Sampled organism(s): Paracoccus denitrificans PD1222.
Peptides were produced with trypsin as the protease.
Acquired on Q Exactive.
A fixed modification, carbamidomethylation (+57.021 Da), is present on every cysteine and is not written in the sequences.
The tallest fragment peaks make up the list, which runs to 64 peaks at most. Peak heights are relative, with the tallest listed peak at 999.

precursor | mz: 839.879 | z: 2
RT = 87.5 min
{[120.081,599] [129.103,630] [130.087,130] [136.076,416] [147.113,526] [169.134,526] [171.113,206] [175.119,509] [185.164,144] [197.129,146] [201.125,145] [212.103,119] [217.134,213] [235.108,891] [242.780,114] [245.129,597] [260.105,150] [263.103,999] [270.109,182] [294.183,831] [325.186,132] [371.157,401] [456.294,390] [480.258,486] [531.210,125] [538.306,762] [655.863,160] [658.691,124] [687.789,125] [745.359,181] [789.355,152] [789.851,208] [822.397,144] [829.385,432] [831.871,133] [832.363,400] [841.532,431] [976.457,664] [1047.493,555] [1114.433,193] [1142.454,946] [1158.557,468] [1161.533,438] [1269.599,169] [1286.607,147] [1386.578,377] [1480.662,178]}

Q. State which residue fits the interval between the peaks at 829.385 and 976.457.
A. The observed gap, 147.072, agrees with the residue mass of phenylalanine (F), 147.068.

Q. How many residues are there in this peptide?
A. A total of 15 residues.

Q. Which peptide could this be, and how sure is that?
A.
1. TPGDFNAFSFDAAYR (99%)

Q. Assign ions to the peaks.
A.
| m/z | ion |
|---|---|
| 175.12 | y1 +R |
| 480.26 | y4 +AAY |
| 829.39 | y7 +SFD |
| 976.46 | y8 +F |
| 1047.49 | y9 +A |
| 1161.53 | y10 +N |
| 1480.66 | y13 +GDF |
| 789.36 | y14++ +P |
| 371.16 | b4 |
| 832.36 | b8-H2O |
| 171.11 | a2 |
| 270.11 | internal-PGD |
| 120.08 | imm. F |
| 136.08 | imm. Y |
| 789.85 | y14++ M+1 |

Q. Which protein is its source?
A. HipA domain protein (Pden_1548, A1B2A4), residues 28 to 42.